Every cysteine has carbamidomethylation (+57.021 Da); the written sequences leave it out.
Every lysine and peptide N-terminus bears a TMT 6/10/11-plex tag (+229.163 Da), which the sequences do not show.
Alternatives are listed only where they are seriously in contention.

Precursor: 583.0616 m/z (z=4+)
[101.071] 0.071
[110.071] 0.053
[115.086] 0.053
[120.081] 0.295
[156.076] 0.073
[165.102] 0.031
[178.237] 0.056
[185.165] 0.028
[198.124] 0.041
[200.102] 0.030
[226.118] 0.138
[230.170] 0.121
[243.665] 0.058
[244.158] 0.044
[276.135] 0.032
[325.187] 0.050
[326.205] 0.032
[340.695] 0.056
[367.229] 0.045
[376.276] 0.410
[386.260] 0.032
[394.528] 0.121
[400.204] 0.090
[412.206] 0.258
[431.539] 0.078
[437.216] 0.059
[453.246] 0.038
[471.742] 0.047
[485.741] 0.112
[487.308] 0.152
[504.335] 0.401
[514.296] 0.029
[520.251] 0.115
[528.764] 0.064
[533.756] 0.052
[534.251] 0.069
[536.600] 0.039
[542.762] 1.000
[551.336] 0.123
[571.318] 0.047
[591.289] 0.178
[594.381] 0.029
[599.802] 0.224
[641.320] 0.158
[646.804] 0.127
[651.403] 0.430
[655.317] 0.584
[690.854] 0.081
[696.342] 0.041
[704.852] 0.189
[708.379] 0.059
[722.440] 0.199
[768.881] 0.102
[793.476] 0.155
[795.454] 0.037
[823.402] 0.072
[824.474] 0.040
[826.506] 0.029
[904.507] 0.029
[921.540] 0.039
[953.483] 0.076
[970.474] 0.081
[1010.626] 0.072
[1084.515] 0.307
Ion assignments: 376.28 -> y1, 504.34 -> y2, 651.40 -> y3, 326.21 -> y3++, 722.44 -> y4, 793.48 -> y5, 921.54 -> y6, 367.23 -> b1, 514.30 -> b2, 571.32 -> b3, 708.38 -> b4, 823.40 -> b5, 412.21 -> b5++, 970.47 -> b6, 485.74 -> b6++, 1084.52 -> b7, 542.76 -> b7++, 591.29 -> b8++, 394.53 -> b8+++, 655.32 -> b9++, 437.22 -> b9+++, 704.85 -> b10++, 768.88 -> b11++, 536.60 -> b12+++, 487.31 -> y2-NH3, 244.16 -> y2-NH3++, 904.51 -> y6-NH3, 533.76 -> b7-H2O++, 534.25 -> b7-NH3++, 646.80 -> b9-NH3++, 696.34 -> b10-NH3++, 198.12 -> internal PQ-CO, 200.10 -> internal QA, 226.12 -> internal PQ, 276.14 -> internal FQ, 325.19 -> internal PQV, 453.25 -> internal PQVQ, 101.07 -> imm. Q, 110.07 -> imm. H, 120.08 -> imm. F, 230.17 -> cleaved tag
Assignment: HFGHDFNPQVQAAFQK, probability 99%
Chemical formula: C102[13C]8H159N27[15N]2O27
Theoretical neutral mass: 2328.2169 Da
Mass error: +0.2 ppm
Explained intensity: 79%
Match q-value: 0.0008
Specificity: one end was not made by the enzyme
Stretches of unproven order: none

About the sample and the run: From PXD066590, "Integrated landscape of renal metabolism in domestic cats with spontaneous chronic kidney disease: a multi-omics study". Organism: Felis catus. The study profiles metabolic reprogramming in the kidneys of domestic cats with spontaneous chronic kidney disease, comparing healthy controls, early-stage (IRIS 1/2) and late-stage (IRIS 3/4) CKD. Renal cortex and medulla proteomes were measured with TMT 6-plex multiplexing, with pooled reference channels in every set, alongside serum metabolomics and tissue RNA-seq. Conditions of this sample: material: kidney medulla. Proteins were digested with trypsin. Spectrometer: Orbitrap Fusion Lumos.